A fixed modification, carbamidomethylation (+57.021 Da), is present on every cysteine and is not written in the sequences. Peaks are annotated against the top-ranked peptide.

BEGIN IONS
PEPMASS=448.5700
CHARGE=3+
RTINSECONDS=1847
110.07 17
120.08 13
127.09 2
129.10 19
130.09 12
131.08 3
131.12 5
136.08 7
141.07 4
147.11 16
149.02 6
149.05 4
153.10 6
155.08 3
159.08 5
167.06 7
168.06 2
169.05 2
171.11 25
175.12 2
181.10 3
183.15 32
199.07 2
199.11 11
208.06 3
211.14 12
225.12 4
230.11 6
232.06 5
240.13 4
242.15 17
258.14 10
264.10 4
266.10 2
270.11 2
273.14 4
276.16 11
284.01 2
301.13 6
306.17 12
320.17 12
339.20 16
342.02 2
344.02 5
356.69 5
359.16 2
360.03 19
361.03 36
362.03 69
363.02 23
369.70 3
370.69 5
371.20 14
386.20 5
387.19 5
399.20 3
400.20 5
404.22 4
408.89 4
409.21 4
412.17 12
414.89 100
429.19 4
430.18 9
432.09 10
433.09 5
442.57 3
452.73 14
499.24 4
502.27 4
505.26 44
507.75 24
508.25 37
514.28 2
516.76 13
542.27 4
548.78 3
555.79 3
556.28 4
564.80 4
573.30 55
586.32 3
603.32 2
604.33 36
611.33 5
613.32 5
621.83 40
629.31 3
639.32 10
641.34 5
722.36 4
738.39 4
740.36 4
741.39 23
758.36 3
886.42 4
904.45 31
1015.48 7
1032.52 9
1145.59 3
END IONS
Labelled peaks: 110.07 = imm H, 129.10 = y1-H2O, 130.09 = y1-NH3, 136.08 = imm Y, 147.11 = y1, 171.11 = a2, 181.10 = b2-H2O, 183.15 = internal PL-CO, 199.11 = b2, 211.14 = internal PL, 230.11 = internal TQ, 242.15 = internal LQ, 258.14 = y2-H2O, 273.14 = internal YH-CO, 276.16 = y2, 301.13 = internal YH, 339.20 = internal PLQ, 359.16 = internal TQE, 370.69 = b6 2+, 371.20 = y6 2+, 386.20 = y3-H2O, 387.19 = y3-NH3, 400.20 = internal YHV, 404.22 = y3, 414.89 = y10 3+, 429.19 = internal QYH, 442.57 = precursor-H2O 3+, 452.73 = y7 2+, 502.27 = internal PLQY, 505.26 = y4, 507.75 = y8-H2O 2+, 508.25 = y8-NH3 2+, 516.76 = y8 2+, 542.27 = internal LQYH, 573.30 = y9 2+, 586.32 = y5-H2O, 603.32 = b5, 604.33 = y5, 621.83 = y10 2+, 639.32 = internal PLQYH, 722.36 = b6-H2O, 738.39 = internal PLQYHV, 741.39 = y6, 904.45 = y7, 1015.48 = y8-NH3, 1032.52 = y8, 1145.59 = y9
Assignment: TPLQYHVTQEK (99%)
PTMs: none
Calculated mass: 1342.6881 Da
Explained intensity: 66%
Protein: Methionine-R-sulfoxide reductase B3 (MSRB3, Q8IXL7)
Residues: 55-65
Species: Homo sapiens
Neutral mass: 1342.688 Da
Order not shown by the fragments: none

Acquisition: Derived from Homo sapiens. Acquired with HCD fragmentation.